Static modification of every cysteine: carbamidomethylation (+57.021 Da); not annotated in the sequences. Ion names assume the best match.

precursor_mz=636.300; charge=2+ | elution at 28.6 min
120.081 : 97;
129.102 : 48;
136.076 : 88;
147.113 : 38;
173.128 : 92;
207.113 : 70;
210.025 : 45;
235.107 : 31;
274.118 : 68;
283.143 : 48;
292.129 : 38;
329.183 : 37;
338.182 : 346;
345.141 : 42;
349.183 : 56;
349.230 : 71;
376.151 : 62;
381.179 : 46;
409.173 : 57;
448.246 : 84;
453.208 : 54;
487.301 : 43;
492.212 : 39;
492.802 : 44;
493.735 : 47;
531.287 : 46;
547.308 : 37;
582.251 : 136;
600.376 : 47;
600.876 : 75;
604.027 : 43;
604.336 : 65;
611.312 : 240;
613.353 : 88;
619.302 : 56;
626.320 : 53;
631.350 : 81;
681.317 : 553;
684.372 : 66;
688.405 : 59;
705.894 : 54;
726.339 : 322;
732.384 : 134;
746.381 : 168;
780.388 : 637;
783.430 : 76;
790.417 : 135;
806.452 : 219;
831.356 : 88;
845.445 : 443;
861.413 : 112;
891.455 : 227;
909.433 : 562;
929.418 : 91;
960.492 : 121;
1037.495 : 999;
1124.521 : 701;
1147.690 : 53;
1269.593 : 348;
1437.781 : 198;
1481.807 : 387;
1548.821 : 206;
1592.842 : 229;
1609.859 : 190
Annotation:
  338.182 y2+
  453.208 y3+
  582.251 y4+
  681.317 y5+
  780.388 y6+
  909.433 y7+
  1037.495 y9+
  1124.521 y10+
  235.107 b2+
  292.129 b3+
  492.212 b5+
  274.118 b3-H2O+
  207.113 a2+
  345.141 internal SGAE
  120.081 F immonium
  136.076 Y immonium
Best hit: FSGAEVVEDYR
Posterior probability: 99%
Modifications: none
Monoisotopic mass: 1270.5830 Da
Bond coverage: 9 of 10
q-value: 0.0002
Organism: Chlamydomonas reinhardtii
Observed mass: 1270.585 Da
Stretches of unproven order: Y10-R11

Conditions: Taxonomy: Chlamydomonas reinhardtii. Sample details: material: cells, membrane-enriched pellet; treatment: UV-B; time: 16 h; medium: High Salt Medium. Cleaved with trypsin. The peptides were measured on Q Exactive HF.